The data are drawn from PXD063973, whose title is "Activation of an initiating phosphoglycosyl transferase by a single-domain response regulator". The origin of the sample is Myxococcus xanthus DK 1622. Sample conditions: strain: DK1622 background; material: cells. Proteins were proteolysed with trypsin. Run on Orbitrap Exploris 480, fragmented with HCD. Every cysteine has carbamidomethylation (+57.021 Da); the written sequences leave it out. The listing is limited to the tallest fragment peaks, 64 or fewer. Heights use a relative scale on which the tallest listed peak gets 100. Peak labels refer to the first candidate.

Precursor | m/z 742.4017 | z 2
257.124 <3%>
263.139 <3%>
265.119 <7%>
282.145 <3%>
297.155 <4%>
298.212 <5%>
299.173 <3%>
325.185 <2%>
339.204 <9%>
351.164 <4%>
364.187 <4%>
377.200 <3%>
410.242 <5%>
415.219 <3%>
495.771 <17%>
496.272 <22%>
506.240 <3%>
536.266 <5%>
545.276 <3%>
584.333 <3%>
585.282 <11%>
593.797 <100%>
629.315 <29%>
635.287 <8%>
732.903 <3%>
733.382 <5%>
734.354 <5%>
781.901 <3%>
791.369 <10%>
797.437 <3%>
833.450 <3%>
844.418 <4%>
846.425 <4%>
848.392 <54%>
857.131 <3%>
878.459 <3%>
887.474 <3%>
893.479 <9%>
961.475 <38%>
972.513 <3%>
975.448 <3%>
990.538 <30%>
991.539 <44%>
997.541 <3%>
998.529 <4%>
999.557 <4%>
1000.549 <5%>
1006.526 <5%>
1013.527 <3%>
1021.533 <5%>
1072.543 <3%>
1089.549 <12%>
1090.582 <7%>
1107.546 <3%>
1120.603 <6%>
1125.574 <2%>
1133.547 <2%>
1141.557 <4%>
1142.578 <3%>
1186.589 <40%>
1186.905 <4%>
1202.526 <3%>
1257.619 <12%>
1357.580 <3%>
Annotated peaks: 377.200 [y3+]; 506.240 [y4+]; 635.287 [y5+]; 734.354 [y6+]; 791.369 [y7+]; 848.392 [y8+]; 961.475 [y9+]; 1089.549 [y10+]; 545.276 [y10++]; 1186.589 [y11+]; 593.797 [y11++]; 1257.619 [y12+]; 629.315 [y12++]; 298.212 [b3+]; 536.266 [y10-H2O++]; 585.282 [y11-NH3++]; 1090.582 [b11-NH3+]; 733.382 [precursor-H2O++]; 297.155 [internal APQ]; 299.173 [internal QLG]; 339.204 [internal PQL]; 410.242 [internal LAPQ]
Best candidate: LLAPQLGGVEEAMR, 0.99
Mods: none | Elemental formula: C64H110N18O20S | Calculated monoisotopic mass: 1482.7864 Da | Share of listed intensity explained: 60% | Bond coverage: 10 of 13 | Protein match: TIGR02265 family protein (MXAN_7408, Q1CVQ9) | Protein positions: 116-129 | Organism: Myxococcus xanthus